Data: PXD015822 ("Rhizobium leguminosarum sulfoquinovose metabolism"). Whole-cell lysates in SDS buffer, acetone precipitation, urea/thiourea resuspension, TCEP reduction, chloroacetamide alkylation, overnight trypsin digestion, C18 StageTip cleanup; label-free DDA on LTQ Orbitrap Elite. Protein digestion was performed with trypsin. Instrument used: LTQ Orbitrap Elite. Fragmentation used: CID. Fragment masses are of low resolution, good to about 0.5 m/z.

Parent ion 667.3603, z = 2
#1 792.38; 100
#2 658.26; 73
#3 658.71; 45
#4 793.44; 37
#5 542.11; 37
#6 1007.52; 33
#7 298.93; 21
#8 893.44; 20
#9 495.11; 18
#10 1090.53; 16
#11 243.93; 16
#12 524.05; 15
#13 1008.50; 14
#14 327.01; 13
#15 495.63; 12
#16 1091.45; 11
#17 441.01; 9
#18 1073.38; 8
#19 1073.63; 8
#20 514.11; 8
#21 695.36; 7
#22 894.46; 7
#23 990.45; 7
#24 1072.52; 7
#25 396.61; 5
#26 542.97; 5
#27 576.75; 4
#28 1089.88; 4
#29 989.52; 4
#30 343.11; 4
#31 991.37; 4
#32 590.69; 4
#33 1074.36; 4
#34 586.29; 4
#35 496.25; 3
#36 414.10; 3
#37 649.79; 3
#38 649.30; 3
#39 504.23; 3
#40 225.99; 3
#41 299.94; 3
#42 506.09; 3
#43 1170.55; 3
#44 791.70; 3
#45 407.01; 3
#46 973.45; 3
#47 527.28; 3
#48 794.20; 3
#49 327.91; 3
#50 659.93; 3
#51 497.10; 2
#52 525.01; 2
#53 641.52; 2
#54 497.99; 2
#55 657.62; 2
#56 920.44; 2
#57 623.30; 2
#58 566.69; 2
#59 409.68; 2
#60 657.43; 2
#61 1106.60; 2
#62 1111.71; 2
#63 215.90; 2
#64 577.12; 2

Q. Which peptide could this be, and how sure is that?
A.
1. YYNTPPAIAVPK (confidence 0.99)

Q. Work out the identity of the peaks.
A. 243.93 [y2] | 343.11 [y3] | 414.10 [y4] | 527.28 [y5] | 695.36 [y7] | 792.38 [y8] | 396.61 [y8(2+)] | 893.44 [y9] | 1007.52 [y10] | 504.23 [y10(2+)] | 327.01 [b2] | 441.01 [b3] | 542.11 [b4] | 920.44 [b8] | 991.37 [b9] | 1090.53 [b10] | 225.99 [y2-H2O] | 989.52 [y10-H2O] | 990.45 [y10-NH3] | 495.11 [y10-H2O(2+)] | 524.05 [b4-H2O] | 973.45 [b9-H2O] | 1072.52 [b10-H2O] | 1073.38 [b10-NH3] | 298.93 [a2] | 514.11 [a4] | 658.26 [p-H2O(2+)] | 542.97 [b4 iso1] | 793.44 [y8 iso1] | 894.46 [y9 iso1] | 1008.50 [y10 iso1] | 1091.45 [b10 iso1]

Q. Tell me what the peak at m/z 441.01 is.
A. The peak at m/z 441.01 is b3: the first 3 residues (YYN), charge 1+.